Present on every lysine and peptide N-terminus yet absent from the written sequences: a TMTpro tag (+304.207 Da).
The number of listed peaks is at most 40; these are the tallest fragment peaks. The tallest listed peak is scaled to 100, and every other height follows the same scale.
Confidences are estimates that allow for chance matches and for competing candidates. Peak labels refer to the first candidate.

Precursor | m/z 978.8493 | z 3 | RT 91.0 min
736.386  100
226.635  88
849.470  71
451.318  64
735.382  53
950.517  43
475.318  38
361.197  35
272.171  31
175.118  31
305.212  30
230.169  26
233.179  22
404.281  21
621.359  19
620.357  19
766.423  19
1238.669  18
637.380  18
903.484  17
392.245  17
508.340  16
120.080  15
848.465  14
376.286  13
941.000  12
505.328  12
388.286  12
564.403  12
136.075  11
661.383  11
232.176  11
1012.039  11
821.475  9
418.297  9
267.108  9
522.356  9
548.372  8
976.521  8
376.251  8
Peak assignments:
m/z 175.118: y1
m/z 272.171: y2
m/z 305.212: tag ion
m/z 376.251: b1
m/z 475.318: b2
m/z 1238.669: y11
Likeliest peptide: AVPPNNSNAAEVDLPTEELQGLVPR, 0.60

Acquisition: The sample was taken from Mus musculus. Tissue fractions run on short gels, in-gel trypsin digestion, 18-plex TMT labelling, basic pH reverse phase fractionation, nano C18 LC-MS/MS (90 min gradient) on Orbitrap Exploris 480, data-dependent HCD. Sample details: run type: fraction series; material: soleus muscle; fraction: 54. Protein digestion was performed with trypsin. The measurements used Orbitrap Exploris 480 as the mass spectrometer and HCD for fragmentation.